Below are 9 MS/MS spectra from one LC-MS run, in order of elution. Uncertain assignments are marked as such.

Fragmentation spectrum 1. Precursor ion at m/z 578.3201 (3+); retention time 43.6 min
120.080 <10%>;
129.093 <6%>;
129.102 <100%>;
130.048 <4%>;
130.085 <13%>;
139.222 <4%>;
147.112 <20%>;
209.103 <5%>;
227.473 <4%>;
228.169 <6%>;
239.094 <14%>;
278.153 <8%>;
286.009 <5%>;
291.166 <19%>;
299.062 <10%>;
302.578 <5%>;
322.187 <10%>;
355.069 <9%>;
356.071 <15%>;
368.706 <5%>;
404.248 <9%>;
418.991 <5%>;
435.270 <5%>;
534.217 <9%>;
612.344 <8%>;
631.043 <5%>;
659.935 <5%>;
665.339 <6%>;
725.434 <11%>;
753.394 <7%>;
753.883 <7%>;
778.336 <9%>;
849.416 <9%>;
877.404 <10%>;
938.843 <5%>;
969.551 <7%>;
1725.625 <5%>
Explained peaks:
  147.112 y1 +K
  291.166 y3 +SG
  404.248 y4 +I
  612.344 y6 +AH
  725.434 y7 +L
  969.551 y9 +MI
  753.394 y14^2
  228.169 b2 +VK
  129.102 y1-H2O
  130.085 y1-NH3
  322.187 int(LAH)
  435.270 int(ILAH)
Putative peptide: VKLDNGHMILAHISGK
Chance of being right: 90%
Other possibilities: -
Bonds covered: 7 of 15

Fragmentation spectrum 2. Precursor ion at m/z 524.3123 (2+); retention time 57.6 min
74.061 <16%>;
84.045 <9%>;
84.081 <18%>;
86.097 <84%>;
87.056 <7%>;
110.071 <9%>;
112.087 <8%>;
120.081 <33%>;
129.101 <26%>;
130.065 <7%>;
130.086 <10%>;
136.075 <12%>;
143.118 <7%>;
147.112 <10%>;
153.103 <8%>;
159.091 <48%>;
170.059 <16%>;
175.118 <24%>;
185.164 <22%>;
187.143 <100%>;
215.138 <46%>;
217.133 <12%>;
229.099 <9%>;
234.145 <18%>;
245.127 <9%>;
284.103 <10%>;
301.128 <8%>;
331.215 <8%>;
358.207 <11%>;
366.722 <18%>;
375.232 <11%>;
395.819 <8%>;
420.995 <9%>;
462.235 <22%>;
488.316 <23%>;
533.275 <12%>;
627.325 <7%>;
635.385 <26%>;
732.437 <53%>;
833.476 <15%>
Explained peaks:
  175.118 y1 +R
  375.232 y3 +VT
  488.316 y4 +L
  635.385 y5 +F
  732.437 y6 +P
  366.722 y6^2
  833.476 y7 +T
  215.138 b2 +TL
  358.207 y3-NH3
  74.061 a1
  187.143 a2
  217.133 int(PF-CO)
  245.127 int(PF)
  86.097 L/I immonium
  112.087 R-NH3 immonium
  120.081 F immonium
Putative peptide: TLTPFLVTR
Chance of being right: 99%
Other possibilities: -
Bonds covered: 6 of 8

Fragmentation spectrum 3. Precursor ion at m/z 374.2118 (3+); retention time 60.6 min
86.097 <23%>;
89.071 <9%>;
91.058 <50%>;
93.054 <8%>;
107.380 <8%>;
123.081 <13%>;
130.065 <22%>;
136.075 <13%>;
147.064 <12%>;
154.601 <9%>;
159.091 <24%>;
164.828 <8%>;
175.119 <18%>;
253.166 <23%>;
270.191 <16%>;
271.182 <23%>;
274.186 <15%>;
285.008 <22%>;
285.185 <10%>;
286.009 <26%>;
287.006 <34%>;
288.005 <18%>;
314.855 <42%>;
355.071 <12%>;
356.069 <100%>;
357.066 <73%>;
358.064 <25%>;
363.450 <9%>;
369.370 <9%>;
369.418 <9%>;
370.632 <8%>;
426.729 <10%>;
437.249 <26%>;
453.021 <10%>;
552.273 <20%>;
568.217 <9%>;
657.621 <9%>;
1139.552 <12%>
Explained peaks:
  175.119 y1 +R
  274.186 y2 +V
  437.249 y3 +Y
  552.273 y4 +D
  270.191 b2 +LR
  253.166 b2-NH3
  86.097 L/I immonium
  136.075 Y immonium
  159.091 W immonium
Putative peptide: LRIWDYVR
Chance of being right: 99%
Other possibilities: -
Bonds covered: 5 of 7

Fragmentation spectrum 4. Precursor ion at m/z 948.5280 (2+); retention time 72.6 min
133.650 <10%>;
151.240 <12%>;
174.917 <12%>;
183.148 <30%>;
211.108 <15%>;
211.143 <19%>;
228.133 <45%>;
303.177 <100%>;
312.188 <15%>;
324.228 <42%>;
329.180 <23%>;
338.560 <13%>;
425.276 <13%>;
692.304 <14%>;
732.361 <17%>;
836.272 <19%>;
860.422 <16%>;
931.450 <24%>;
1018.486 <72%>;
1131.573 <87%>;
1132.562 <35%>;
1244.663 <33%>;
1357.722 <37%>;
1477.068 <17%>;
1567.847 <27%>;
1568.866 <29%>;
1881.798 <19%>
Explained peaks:
  303.177 y2 +QR
  732.361 y6
  860.422 y7 +Q
  931.450 y8 +A
  1018.486 y9 +S
  1131.573 y10 +L
  1244.663 y11 +I
  228.133 b2 +VQ
  329.180 b3 +T
  211.108 b2-NH3
  183.148 int(PI-CO)
  211.143 int(PI)
  312.188 int(TPI)
  324.228 int(PIL)
  425.276 int(TPIL)
Putative peptide: VQTPILILSAQSQVDQR
Chance of being right: 99%
Other possibilities: -
Bonds covered: 9 of 16

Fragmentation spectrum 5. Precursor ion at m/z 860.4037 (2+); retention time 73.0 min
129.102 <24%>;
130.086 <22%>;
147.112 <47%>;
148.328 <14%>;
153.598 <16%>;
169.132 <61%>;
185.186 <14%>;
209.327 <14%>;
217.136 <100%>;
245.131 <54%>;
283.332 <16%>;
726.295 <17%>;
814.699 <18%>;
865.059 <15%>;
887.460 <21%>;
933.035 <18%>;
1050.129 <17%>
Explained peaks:
  147.112 y1 +K
  887.460 y7
  245.131 b2 +IM
  129.102 y1-H2O
  130.086 y1-NH3
  217.136 a2
Putative peptide: IMVDENMHDIDFLK
Chance of being right: 60%
Other possibilities: -

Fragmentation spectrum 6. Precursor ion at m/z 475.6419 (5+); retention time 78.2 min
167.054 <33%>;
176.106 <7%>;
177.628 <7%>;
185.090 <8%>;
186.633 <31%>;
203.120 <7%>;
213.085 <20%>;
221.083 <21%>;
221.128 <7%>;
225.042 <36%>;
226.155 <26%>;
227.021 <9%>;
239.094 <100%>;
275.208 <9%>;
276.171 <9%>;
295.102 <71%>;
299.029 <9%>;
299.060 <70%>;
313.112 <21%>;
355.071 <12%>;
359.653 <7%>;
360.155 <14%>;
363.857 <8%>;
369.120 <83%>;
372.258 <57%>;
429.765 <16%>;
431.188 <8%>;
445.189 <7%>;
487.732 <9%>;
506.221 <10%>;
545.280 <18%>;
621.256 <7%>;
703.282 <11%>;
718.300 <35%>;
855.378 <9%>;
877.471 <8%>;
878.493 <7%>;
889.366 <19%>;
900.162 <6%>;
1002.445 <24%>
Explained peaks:
  275.208 y2 +KK
  372.258 y3 +P
  186.633 y3^2
  877.471 y7
  545.280 y9^2 +PD
  363.857 y9^3
  703.282 b6
  889.366 b7 +W
  445.189 b7^2
  1002.445 b8 +I
  221.128 a2
  360.155 int(PDF)
  506.221 int(DFKD)
  718.300 int(PDFKDD)
Putative peptide: FTDMHAWIVALPDFKDDPKK
Chance of being right: 90%
Other possibilities: -
Bonds covered: 7 of 19

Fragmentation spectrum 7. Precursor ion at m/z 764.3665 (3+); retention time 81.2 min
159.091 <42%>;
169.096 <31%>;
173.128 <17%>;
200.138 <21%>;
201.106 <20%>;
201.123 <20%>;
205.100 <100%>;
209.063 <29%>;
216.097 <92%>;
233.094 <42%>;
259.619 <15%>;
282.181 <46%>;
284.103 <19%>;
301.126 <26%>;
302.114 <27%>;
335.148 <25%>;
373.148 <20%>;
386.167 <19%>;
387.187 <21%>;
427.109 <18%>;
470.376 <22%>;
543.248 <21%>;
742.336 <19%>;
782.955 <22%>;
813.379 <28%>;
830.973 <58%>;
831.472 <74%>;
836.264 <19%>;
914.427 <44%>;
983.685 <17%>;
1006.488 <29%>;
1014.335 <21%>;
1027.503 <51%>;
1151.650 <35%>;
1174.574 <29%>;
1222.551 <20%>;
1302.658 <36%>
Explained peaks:
  335.148 y2 +C(cam)R
  543.248 y4 +AH
  742.336 y6 +AQ
  813.379 y7 +A
  914.427 y8 +T
  1027.503 y9 +L
  1174.574 y10 +F
  233.094 b2 +TM
  302.114 b3-H2O
  373.148 b4-H2O
  205.100 a2
  386.167 int(QEQ)
  387.187 int(SAID)
Putative peptide: TMSAIDIQEQFLTAAQAHC(cam)R
Chance of being right: 90%
Other possibilities: -
Bonds covered: 8 of 19

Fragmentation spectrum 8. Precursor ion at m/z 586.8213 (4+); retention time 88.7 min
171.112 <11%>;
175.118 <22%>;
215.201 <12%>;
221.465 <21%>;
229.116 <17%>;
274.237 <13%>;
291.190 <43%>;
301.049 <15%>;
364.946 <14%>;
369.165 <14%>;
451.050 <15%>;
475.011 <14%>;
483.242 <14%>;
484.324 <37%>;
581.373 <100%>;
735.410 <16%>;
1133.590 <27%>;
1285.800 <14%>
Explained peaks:
  175.118 y1 +R
  484.324 y4 +PVI
  581.373 y5 +P
  291.190 y5^2
  171.112 b2 +GI
  735.410 b7
  1133.590 b11
  229.116 int(ID)
Putative peptide: GITNLHVPSDVIIDASMPPVIR
Chance of being right: 90%
Other possibilities: -
Bonds covered: 6 of 21

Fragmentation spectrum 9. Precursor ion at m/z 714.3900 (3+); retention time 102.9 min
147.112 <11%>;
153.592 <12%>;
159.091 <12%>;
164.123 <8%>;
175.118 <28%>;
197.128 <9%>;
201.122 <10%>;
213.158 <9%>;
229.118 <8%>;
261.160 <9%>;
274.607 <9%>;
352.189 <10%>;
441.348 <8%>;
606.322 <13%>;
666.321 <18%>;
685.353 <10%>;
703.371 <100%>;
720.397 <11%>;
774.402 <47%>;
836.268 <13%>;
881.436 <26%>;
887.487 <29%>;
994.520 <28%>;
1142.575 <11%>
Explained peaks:
  175.118 y1 +R
  606.322 y6
  703.371 y7 +P
  352.189 y7^2
  774.402 y8 +A
  887.487 y9 +L
  881.436 b10
  994.520 b11 +I
  685.353 y7-H2O
  201.122 int(LD-CO)
  229.118 int(LD)
  261.160 int(IF)
Putative peptide: GPAAEGGLDLIFLLAPTSTAAR
Chance of being right: 90%
Other possibilities: -
Bonds covered: 7 of 21

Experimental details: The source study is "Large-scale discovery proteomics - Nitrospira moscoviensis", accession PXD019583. The sample was sourced from Nitrospira moscoviensis. Experimental condition: run type: fraction series; strain: M-1; genome: NZ_CP011801.1; material: cells; medium: NOB mineral salts medium with nitrite; setting: membrane bioreactor, steady state; extract: soluble protein fraction, high pH reversed-phase fractionated; fraction: high pH fraction 7. Protease: trypsin. Tandem mass spectra were obtained on Q Exactive.